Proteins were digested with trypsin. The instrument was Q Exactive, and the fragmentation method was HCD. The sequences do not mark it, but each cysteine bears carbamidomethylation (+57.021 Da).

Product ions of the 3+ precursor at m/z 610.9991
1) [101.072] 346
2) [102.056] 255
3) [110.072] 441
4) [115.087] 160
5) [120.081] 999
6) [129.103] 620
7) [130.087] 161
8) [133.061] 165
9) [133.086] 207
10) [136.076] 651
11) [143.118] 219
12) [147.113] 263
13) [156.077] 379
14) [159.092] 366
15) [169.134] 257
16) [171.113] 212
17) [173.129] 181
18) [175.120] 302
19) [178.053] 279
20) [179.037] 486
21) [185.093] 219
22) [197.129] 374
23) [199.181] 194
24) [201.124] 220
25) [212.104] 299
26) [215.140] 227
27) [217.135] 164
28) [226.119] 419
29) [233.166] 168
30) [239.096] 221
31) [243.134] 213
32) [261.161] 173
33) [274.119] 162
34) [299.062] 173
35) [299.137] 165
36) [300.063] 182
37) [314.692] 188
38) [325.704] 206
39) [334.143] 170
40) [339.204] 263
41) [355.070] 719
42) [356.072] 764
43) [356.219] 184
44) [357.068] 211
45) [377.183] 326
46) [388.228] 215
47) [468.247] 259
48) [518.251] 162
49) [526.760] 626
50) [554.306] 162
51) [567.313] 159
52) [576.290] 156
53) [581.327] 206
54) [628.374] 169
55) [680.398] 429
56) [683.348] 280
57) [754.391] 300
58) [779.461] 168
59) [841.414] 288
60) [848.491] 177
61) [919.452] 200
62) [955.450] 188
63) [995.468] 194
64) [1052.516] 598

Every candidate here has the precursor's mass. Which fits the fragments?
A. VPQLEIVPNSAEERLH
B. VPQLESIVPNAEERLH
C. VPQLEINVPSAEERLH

Select A (VPQLEIVPNSAEERLH). The b and y ion matches total 13 for A, 6 for B and 9 for C.

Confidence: firm
Labelled peaks: immonium Q = 101.072, immonium E = 102.056, immonium H = 110.072, y(1) = 156.077, a(2) = 169.134, b(2) = 197.129, int PNS = 299.137, int PQL = 339.204, int LEI = 356.219, int PQLE = 468.247, y(9)-17^2 = 518.251, y(9)^2 = 526.760, y(4) = 554.306, b(5) = 567.313, y(10)^2 = 576.290, int PQLEI = 581.327, b(6) = 680.398, y(5) = 683.348, y(6) = 754.391, b(7) = 779.461, y(7) = 841.414, y(8) = 955.450, y(9) = 1052.516